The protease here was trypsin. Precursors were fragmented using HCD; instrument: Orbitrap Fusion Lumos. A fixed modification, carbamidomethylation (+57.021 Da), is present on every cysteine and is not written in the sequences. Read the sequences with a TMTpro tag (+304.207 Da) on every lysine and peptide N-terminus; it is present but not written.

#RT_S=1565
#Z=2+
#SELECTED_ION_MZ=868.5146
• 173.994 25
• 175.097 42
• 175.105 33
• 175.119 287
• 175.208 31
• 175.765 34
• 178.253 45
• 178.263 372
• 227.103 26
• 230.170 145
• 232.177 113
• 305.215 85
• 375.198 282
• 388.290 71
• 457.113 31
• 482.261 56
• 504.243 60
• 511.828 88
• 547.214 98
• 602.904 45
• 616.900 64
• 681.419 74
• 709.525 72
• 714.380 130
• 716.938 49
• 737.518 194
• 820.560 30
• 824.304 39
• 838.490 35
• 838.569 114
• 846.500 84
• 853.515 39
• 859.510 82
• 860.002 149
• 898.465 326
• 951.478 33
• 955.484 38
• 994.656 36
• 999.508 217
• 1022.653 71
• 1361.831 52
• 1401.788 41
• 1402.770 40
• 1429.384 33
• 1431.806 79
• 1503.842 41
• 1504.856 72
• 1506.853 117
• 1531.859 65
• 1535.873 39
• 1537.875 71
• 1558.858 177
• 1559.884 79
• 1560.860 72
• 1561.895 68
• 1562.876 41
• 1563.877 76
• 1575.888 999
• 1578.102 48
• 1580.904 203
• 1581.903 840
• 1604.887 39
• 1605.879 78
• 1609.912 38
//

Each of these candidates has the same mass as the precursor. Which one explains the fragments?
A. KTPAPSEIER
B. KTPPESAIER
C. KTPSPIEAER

Answer: C
Matches (b and y ions) = 7 for A, 7 for B and 13 for C.

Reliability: confident, 99%
Peak assignments: 898.465 -> y8, 175.119 -> y1, 375.198 -> y3, 999.508 -> y9, 737.518 -> b1, 860.002 -> prec-NH3²⁺, 714.380 -> y6, 838.569 -> b2, 305.215 -> intact tag, 859.510 -> prec-H2O²⁺, 681.419 -> b7²⁺, 709.525 -> a1, 1022.653 -> b4, 616.900 -> b6²⁺, 504.243 -> y4, 1361.831 -> b7, 716.938 -> b8²⁺, 994.656 -> a4, 820.560 -> b2-H2O